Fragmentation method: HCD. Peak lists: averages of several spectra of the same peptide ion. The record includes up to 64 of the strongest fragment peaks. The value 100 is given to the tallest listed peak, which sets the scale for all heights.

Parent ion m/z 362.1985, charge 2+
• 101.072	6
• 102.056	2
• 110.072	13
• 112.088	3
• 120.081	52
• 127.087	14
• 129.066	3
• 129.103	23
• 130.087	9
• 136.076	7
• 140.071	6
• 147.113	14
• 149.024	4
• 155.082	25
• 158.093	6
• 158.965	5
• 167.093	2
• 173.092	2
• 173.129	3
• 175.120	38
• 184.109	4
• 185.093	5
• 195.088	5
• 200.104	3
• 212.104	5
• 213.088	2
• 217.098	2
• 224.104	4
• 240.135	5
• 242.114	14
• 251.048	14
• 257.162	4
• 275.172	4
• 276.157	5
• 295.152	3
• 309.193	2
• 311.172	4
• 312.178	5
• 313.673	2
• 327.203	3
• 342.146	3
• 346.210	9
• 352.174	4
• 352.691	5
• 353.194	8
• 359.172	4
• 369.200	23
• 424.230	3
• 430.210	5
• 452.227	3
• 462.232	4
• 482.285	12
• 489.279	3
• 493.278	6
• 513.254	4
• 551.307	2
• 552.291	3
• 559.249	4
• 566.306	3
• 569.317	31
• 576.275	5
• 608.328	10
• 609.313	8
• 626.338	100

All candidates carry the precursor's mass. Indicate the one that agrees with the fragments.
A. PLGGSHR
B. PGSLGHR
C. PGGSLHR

B
Tally of matched b and y ions: 5 for A, 9 for B and 7 for C.

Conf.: confident
Fragment matches: H immonium at 110.072; R-NH3 immonium at 112.088; a2+ at 127.087; b2+ at 155.082; y1-NH3+ at 158.093; internal-GH-CO at 167.093; y1+ at 175.120; internal-GH at 195.088; b3-H2O+ at 224.104; b3+ at 242.114; y5-H2O++ at 276.157; y2-NH3+ at 295.152; y2+ at 312.178; y6++ at 313.673; y3-NH3+ at 352.174; precursor-H2O++ at 353.194; y3+ at 369.200; y4+ at 482.285; y5-H2O+ at 551.307; y5-NH3+ at 552.291; y5+ at 569.317; y6-H2O+ at 608.328; y6-NH3+ at 609.313; y6+ at 626.338